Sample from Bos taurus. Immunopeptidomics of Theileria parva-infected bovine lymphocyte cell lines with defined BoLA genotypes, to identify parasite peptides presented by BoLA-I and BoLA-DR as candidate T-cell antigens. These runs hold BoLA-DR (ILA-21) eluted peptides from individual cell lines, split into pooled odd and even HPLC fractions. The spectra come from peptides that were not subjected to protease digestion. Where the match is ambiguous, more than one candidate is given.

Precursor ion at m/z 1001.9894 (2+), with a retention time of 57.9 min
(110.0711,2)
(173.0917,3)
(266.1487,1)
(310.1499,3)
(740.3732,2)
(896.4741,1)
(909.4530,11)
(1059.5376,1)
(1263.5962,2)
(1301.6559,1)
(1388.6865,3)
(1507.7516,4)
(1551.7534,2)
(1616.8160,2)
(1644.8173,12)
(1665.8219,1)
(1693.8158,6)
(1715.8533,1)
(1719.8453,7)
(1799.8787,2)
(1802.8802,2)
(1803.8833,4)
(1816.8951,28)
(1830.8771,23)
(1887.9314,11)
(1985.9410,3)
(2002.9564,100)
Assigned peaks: 110.0711 imm. H, 173.0917 y2, 266.1487 internal APP, 310.1499 y3, 740.3732 y7, 896.4741 y8, 1059.5376 y9, 1263.5962 b11, 1301.6559 y11, 1388.6865 y12, 1551.7534 y13, 1665.8219 a15, 1693.8158 b15, 1719.8453 y15, 1799.8787 y16-NH3, 1802.8802 a16, 1816.8951 y16, 1830.8771 b16, 1887.9314 y17, 2002.9564 prec
Rank 1: DAPPAYSELYRPSFVHPG (confidence 99%)
Chemical formula: C93H131N23O27
Calculated monoisotopic mass: 2001.9585 Da
Mass error: +2.9 ppm
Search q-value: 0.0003
Protein: DAZ-associated protein 2 (DAZAP2, Q3T0K9)
Protein positions: 37-54
Residues the ladder does not order: P4-A5, E8-L9, P12-V15, P17-G18